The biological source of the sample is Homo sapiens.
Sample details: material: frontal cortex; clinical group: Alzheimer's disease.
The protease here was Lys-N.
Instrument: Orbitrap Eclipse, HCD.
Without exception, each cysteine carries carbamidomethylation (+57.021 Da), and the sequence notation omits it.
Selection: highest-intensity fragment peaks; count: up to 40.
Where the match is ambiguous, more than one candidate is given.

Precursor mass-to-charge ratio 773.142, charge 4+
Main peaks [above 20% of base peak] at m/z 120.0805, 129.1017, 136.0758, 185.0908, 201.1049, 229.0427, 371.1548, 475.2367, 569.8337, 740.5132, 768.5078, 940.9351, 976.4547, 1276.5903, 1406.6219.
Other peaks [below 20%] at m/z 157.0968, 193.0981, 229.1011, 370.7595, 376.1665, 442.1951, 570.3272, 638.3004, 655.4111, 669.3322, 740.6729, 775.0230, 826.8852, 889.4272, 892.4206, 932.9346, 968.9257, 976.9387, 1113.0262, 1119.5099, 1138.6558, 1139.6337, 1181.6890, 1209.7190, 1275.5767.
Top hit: KRVIISAPSADAPMFVMGVNHEKYDNSL, probability 90%
Elemental formula: C136H217N37O41S2
Theoretical neutral mass: 3088.5474 Da
Intensity explained: 75%
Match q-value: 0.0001
Protein: Glyceraldehyde-3-phosphate dehydrogenase (GAPDH, P04406)
Taxon: Homo sapiens
Observed mass: 3088.539 Da
Order taken from the database: K1-A7, P8-D11, F15-V16, G18-V19, N20-L28
Interpreted peaks: 120.0805 is immonium F; 129.1017 is int GV-CO; 136.0758 is immonium Y; 157.0968 is int GV; 185.0908 is int PS; 201.1049 is int PM-CO; 229.1011 is int PM; 371.1548 is int PSAD; 376.1665 is int PMF; 442.1951 is int PSADA; 475.2367 is int PMFV; 569.8337 is b11 2+; 638.3004 is y11 2+; 740.5132 is a7; 768.5078 is b7; 826.8852 is y14 2+; 892.4206 is y15 2+; 940.9351 is y16 2+; 976.4547 is y17 2+; 1119.5099 is y9; 1138.6558 is b11; 1209.7190 is b12; 1275.5767 is y11; 1276.5903 is y11 M+1; 1406.6219 is y12